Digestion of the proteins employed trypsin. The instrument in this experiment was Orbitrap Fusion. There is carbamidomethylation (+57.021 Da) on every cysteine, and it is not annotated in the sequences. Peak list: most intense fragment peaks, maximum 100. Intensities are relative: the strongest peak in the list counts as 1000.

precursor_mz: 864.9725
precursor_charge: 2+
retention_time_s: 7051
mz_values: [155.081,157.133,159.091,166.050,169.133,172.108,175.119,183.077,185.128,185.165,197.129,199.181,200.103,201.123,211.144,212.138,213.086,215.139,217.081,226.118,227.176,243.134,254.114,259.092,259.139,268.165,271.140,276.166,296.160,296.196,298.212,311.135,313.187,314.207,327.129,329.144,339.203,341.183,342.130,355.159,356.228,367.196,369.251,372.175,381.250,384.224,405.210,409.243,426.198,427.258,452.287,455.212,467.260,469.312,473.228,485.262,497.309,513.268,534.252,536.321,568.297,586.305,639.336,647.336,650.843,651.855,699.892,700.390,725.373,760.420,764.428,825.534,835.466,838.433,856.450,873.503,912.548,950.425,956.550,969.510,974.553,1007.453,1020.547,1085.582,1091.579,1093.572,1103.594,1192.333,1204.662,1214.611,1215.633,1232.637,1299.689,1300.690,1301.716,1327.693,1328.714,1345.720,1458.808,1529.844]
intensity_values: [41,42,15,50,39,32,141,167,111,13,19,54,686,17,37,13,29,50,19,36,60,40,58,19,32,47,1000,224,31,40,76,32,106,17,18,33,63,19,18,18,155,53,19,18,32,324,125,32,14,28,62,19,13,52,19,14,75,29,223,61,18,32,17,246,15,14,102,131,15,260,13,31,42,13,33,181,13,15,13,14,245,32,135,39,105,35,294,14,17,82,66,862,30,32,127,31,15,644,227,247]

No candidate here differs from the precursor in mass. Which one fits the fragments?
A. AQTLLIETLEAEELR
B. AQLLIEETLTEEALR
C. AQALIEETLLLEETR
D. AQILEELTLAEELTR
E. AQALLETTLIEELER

C, sequence AQALIEETLLLEETR. Matched ions (b and y): 3 for A, 4 for B, 17 for C, 6 for D and 10 for E.

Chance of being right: 99%
Assignments:
m/z 175.119: y1
m/z 276.166: y2
m/z 405.210: y3
m/z 534.252: y4
m/z 647.336: y5
m/z 760.420: y6
m/z 873.503: y7
m/z 974.553: y8
m/z 1103.594: y9
m/z 1232.637: y10
m/z 1345.720: y11
m/z 1458.808: y12
m/z 1529.844: y13
m/z 200.103: b2
m/z 271.140: b3
m/z 384.224: b4
m/z 497.309: b5
m/z 259.139: y2-NH3
m/z 1085.582: y9-H2O
m/z 183.077: b2-NH3
m/z 254.114: b3-NH3
m/z 367.196: b4-NH3
m/z 838.433: b8-H2O
m/z 172.108: a2
m/z 356.228: a4
m/z 469.312: a5
m/z 157.133: internal AL-CO
m/z 185.128: internal AL
m/z 197.129: internal TL-H2O
m/z 199.181: internal LI-CO
m/z 215.139: internal TL
m/z 227.176: internal LI
m/z 243.134: internal IE
m/z 259.092: internal EE
m/z 298.212: internal ALI
m/z 313.187: internal QAL
m/z 372.175: internal IEE
m/z 427.258: internal ALIE
m/z 485.262: internal LIEE